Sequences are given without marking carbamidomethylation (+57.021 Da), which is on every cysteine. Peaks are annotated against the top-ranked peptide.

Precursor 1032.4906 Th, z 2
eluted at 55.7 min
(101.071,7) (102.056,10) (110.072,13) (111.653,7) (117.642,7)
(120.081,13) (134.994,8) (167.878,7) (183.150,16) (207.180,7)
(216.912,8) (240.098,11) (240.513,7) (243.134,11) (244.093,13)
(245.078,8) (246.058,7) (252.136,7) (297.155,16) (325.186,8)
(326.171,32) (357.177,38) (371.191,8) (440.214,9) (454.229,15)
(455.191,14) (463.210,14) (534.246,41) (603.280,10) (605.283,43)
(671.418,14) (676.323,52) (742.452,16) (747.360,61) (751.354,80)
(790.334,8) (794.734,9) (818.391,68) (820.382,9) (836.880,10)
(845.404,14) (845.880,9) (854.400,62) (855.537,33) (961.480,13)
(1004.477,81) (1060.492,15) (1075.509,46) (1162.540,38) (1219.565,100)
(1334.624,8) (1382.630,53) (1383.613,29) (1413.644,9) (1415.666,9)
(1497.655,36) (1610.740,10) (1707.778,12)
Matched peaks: 463.210 is y3, 534.246 is y4, 605.283 is y5, 676.323 is y6, 747.360 is y7, 818.391 is y8, 1004.477 is y9, 1075.509 is y10, 1162.540 is y11, 1219.565 is y12, 1382.630 is y13, 1497.655 is y14, 1610.740 is y15, 1707.778 is y16, 854.400 is y16²⁺, 243.134 is b2, 357.177 is b3, 454.229 is b4, 845.404 is b7, 1060.492 is b10, 845.880 is y16-NH3²⁺, 244.093 is internal EN, 325.186 is internal NPL, 326.171 is internal PLD, 440.214 is internal NPLD, 101.071 is Imm-Q, 102.056 is Imm-E
Possible sequences:
1. LENPLDYGSAWAAAAAQCR: 0.99
Calculated monoisotopic mass: 2062.9531 Da; Mass error: +6.6 ppm; Bond coverage: 15 of 18; Protein match: Androgen receptor (AR, P10275); Residues: 389-407; Protein's organism: Homo sapiens; Measured neutral mass: 2062.967 Da

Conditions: In terms of species, the sample is from Homo sapiens. Recorded for this sample: strain: U2OS; material: cells; method: Q Exactive HF; fraction: F5. Proteolysis was carried out with trypsin. MS2 fragmentation method: HCD.